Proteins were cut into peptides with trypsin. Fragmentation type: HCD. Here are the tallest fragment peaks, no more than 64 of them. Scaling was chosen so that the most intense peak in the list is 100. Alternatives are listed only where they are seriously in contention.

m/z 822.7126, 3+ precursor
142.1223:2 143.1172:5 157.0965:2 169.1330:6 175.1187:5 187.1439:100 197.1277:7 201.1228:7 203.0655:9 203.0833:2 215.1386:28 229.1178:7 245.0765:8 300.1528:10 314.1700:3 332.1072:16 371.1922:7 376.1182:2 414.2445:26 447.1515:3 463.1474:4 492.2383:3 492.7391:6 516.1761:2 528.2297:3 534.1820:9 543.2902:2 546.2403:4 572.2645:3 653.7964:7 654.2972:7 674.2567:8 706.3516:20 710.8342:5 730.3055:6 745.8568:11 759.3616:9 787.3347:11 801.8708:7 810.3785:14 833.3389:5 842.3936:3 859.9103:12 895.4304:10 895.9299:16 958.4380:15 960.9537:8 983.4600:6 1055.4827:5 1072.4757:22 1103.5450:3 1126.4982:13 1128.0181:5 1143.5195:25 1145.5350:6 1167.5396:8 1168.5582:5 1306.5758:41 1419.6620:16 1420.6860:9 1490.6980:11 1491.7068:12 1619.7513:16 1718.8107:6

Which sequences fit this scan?
TLSDEMAVEAIYANHDYEPAAR (0.99)

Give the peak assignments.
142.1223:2[?] 143.1172:5[?] 157.0965:2[?] 169.1330:6[?] 175.1187:5[y1] 187.1439:100[a2] 197.1277:7[b2-H2O] 201.1228:7[internal LS] 203.0655:9[internal SD] 203.0833:2[internal MA] 215.1386:28[b2] 229.1178:7[internal VE] 245.0765:8[internal DE] 300.1528:10[internal AVE] 314.1700:3[internal EAI] 332.1072:16[internal SDE] 371.1922:7[internal AVEA] 376.1182:2[internal DEM] 414.2445:26[y4] 447.1515:3[internal DEMA] 463.1474:4[internal SDEM] 492.2383:3[?] 492.7391:6[?] 516.1761:2[?] 528.2297:3[b5-H2O] 534.1820:9[?] 543.2902:2[y5] 546.2403:4[b5] 572.2645:3[y10++] 653.7964:7[y11++] 654.2972:7[y11++ isotope] 674.2567:8[?] 706.3516:20[y6] 710.8342:5[?] 730.3055:6[b7-H2O] 745.8568:11[y13++] 759.3616:9[?] 787.3347:11[?] 801.8708:7[y14-NH3++] 810.3785:14[y14++] 833.3389:5[?] 842.3936:3[?] 859.9103:12[y15++] 895.4304:10[y16++] 895.9299:16[y16++ isotope] 958.4380:15[y8] 960.9537:8[y17++] 983.4600:6[?] 1055.4827:5[?] 1072.4757:22[y9] 1103.5450:3[?] 1126.4982:13[y20++] 1128.0181:5[?] 1143.5195:25[y10] 1145.5350:6[?] 1167.5396:8[?] 1168.5582:5[?] 1306.5758:41[y11] 1419.6620:16[y12] 1420.6860:9[?] 1490.6980:11[y13] 1491.7068:12[y13 isotope] 1619.7513:16[y14] 1718.8107:6[y15]

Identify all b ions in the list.
b2 and b5.